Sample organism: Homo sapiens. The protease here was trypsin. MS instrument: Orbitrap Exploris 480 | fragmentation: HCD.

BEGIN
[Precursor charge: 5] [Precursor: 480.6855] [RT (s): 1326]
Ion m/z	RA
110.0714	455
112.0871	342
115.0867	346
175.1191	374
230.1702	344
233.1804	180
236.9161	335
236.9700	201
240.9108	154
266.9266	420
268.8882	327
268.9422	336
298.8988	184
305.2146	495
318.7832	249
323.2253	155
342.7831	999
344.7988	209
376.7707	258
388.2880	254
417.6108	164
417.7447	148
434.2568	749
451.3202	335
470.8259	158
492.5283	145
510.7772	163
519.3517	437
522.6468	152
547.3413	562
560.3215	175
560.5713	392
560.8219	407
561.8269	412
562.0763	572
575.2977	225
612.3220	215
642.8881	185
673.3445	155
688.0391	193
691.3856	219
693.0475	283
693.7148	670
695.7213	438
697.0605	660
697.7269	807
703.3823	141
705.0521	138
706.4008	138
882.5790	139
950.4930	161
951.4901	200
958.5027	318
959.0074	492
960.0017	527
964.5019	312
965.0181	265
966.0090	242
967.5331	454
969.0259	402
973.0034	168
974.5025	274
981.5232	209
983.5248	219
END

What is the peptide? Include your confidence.
(+304.21)-ELMRGEEGRPGK(+304.21)K(+304.21) (prob. 0.99)

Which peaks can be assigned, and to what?
112.0871 = imm R-NH3 | 305.2146 = intact tag | 417.6108 = y6 3+ | 417.7447 = b4 2+ | 434.2568 = b1 | 451.3202 = y1 | 470.8259 = y3 2+ | 510.7772 = b6 2+ | 519.3517 = y4 2+ | 522.6468 = y9 3+ | 547.3413 = b2 | 575.2977 = b7 2+ | 673.3445 = b9-NH3 2+